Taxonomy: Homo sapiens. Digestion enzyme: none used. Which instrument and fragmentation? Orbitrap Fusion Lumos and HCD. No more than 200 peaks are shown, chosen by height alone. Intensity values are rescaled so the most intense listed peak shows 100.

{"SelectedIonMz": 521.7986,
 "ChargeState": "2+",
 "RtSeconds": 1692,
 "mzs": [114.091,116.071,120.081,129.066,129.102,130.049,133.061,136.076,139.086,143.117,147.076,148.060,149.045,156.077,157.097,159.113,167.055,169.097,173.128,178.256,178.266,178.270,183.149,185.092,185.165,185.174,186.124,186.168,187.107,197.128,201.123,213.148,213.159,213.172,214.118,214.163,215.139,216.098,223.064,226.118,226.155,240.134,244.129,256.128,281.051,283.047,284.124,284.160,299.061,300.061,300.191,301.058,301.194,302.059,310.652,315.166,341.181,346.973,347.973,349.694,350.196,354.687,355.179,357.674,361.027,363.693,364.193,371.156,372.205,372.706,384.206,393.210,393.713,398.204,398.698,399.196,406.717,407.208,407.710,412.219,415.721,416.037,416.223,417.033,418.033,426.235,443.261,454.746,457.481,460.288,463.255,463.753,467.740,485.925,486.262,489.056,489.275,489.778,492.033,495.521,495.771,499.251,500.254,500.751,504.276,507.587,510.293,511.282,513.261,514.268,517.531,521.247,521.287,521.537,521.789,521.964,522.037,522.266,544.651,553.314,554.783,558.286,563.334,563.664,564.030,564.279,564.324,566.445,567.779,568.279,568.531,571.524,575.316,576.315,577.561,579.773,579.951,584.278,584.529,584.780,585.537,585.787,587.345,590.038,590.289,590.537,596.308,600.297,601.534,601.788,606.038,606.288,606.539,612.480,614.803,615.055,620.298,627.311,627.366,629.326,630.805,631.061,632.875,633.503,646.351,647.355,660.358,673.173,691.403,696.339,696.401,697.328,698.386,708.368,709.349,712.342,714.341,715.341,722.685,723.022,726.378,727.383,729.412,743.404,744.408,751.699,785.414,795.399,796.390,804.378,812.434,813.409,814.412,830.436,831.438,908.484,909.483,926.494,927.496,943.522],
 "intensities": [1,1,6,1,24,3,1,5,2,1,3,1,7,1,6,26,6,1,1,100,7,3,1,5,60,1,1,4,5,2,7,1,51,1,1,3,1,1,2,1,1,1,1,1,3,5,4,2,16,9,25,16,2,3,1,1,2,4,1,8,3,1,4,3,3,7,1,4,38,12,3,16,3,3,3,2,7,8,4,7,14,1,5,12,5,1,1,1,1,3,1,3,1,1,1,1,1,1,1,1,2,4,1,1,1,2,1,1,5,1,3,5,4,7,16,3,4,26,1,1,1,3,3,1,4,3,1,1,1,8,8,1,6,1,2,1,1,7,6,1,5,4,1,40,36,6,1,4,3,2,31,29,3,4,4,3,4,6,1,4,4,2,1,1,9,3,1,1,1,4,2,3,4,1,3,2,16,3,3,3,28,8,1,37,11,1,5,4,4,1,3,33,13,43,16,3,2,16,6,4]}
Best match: not identified